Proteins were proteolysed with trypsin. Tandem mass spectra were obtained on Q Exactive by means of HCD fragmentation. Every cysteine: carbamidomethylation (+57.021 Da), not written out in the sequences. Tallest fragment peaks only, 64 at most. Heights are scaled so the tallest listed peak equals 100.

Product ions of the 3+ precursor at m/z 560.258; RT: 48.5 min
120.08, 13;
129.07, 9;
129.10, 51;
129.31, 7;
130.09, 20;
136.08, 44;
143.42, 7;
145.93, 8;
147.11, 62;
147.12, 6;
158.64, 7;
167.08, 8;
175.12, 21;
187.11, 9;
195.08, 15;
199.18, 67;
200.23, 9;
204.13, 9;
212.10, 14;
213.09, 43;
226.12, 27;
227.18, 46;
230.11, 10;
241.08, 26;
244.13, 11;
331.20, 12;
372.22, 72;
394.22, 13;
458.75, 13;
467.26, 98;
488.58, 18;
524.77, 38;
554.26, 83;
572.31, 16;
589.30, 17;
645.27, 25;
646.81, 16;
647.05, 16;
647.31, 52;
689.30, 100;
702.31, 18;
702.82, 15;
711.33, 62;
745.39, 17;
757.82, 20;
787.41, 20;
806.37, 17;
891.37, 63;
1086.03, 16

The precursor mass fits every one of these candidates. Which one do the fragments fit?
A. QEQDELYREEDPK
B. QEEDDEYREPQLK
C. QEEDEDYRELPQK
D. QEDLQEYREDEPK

The answer is C, QEEDEDYRELPQK.

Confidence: 99%
Assignments: 129.10 = y1-H2O, 130.09 = y1-NH3, 136.08 = immonium Y, 147.11 = y1, 226.12 = internal PQ, 230.11 = a2, 241.08 = b2-NH3, 372.22 = y3, 458.75 = y7-NH3++, 467.26 = y7++, 524.77 = y8++, 554.26 = precursor-H2O+++, 589.30 = y9++, 645.27 = b10-H2O++, 646.81 = y10++, 702.82 = y11-NH3++, 711.33 = y11++, 757.82 = b12-H2O++